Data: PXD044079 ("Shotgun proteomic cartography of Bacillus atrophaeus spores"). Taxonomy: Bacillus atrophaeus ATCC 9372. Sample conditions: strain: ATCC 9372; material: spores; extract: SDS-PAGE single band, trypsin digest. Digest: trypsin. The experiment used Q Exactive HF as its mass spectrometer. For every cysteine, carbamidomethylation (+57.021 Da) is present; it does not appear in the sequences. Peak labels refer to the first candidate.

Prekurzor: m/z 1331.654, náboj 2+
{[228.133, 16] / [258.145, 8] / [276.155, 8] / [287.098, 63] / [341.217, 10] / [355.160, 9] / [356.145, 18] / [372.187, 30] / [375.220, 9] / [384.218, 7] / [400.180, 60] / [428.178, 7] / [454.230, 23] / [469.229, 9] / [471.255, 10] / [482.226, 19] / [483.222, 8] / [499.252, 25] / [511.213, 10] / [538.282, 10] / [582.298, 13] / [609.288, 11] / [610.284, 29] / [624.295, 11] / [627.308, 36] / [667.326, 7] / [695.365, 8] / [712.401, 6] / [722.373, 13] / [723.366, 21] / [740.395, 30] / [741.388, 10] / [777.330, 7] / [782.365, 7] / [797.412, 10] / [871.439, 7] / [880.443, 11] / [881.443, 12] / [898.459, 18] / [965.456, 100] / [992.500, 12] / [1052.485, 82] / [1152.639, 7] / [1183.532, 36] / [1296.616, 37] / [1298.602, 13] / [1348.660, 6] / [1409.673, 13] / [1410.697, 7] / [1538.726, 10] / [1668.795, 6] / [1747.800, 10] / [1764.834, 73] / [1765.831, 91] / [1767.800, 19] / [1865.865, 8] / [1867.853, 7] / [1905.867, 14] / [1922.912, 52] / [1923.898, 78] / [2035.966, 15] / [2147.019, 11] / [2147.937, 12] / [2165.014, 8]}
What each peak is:
m/z 228.133: internal NI
m/z 258.145: y2-H2O+
m/z 276.155: y2+
m/z 287.098: b3+
m/z 341.217: internal IVQ
m/z 356.145: internal PEE
m/z 372.187: a4+
m/z 375.220: y3+
m/z 400.180: b4+
m/z 428.178: internal PSNE
m/z 469.229: internal PEEI
m/z 471.255: a5+
m/z 482.226: b5-NH3+
m/z 499.252: b5+
m/z 538.282: y4+
m/z 609.288: b6-H2O+
m/z 610.284: b6-NH3+
m/z 627.308: b6+
m/z 667.326: y5+
m/z 712.401: a7+
m/z 722.373: b7-H2O+
m/z 723.366: b7-NH3+
m/z 740.395: b7+
m/z 797.412: b8+
m/z 880.443: b9-H2O+
m/z 881.443: b9-NH3+
m/z 898.459: b9+
m/z 965.456: y8+
m/z 1052.485: y9+
m/z 1183.532: y10+
m/z 1296.616: y11+
m/z 1348.660: b13-H2O+
m/z 1409.673: y12+
m/z 1538.726: y13+
m/z 1747.800: y15-NH3+
m/z 1764.834: y15+
m/z 1765.831: y15+ 13C
m/z 1865.865: y16+
m/z 1905.867: y17-NH3+
m/z 1922.912: y17+
m/z 2035.966: y18+
m/z 2147.019: y19-NH3+
Leading candidate: DGNIVQIGTPEEILMSPSNEYVEK, firm
Calculated monoisotopic mass: 2661.2844 Da
Backbone bonds with an ion: 17 of 23
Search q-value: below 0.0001
Protein: Quaternary amine transport ATP-binding protein (BATR1942_20135, A0ABM5M468)
Organism: Bacillus atrophaeus
Measured neutral mass: 2661.293 Da
Residues the ladder does not order: D1-N3, P10-E11, P17-N19, E23-K24